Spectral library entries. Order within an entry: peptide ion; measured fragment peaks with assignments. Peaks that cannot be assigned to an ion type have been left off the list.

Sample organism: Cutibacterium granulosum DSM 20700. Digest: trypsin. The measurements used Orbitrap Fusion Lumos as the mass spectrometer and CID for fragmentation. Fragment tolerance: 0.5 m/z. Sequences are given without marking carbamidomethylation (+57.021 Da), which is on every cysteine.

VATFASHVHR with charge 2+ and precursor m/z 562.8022
[
* (272.2 | 129) "b3+"
* (312.2 | 277) "y2+"
* (391.4 | 205) "a4+"
* (411.2 | 135) "y3+"
* (472.2 | 196) "b5-H2O+"
* (478.2 | 817) "y8++"
* (548.3 | 228) "y4+"
* (554.1 | 999) "precursor-H2O++"
* (635.4 | 311) "y5+"
* (636.4 | 170) "y5+ iso1"
* (706.5 | 335) "y6+"
* (707.5 | 107) "y6+ iso1"
* (714.5 | 116) "b7+"
* (813.5 | 287) "b8+"
* (814.5 | 186) "b8+ iso1"
* (950.4 | 105) "b9+"
]
Confidence: confident

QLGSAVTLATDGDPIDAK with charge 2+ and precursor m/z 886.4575
[
* (333.2 | 107) "y3+"
* (440.2 | 153) "b5-NH3+"
* (539.3 | 164) "b6-NH3+"
* (543.4 | 619) "y5+"
* (544.3 | 164) "y5+ iso1"
* (715.5 | 318) "y7+"
* (752.4 | 170) "b8-H2O+"
* (753.5 | 178) "b8-NH3+"
* (770.5 | 205) "b8+"
* (823.5 | 136) "b9-H2O+"
* (824.6 | 190) "b9-NH3+"
* (830.5 | 226) "y8+"
* (841.5 | 168) "b9+"
* (877.7 | 999) "precursor-H2O++"
* (914.6 | 111) "a10+ or y9-NH3+"
* (931.5 | 602) "y9+"
* (932.5 | 103) "y9+ iso1"
* (984.5 | 164) "y10-H2O+"
* (1002.6 | 743) "y10+"
* (1003.5 | 220) "y10+ iso1"
* (1115.5 | 257) "y11+"
* (1116.6 | 109) "y11+ iso1"
* (1211.6 | 129) "b13-H2O+"
* (1216.7 | 713) "y12+"
* (1217.6 | 181) "y12+ iso1"
* (1229.6 | 218) "b13+"
* (1315.8 | 187) "y13+"
* (1554.9 | 124) "b16+"
]
Confidence: confident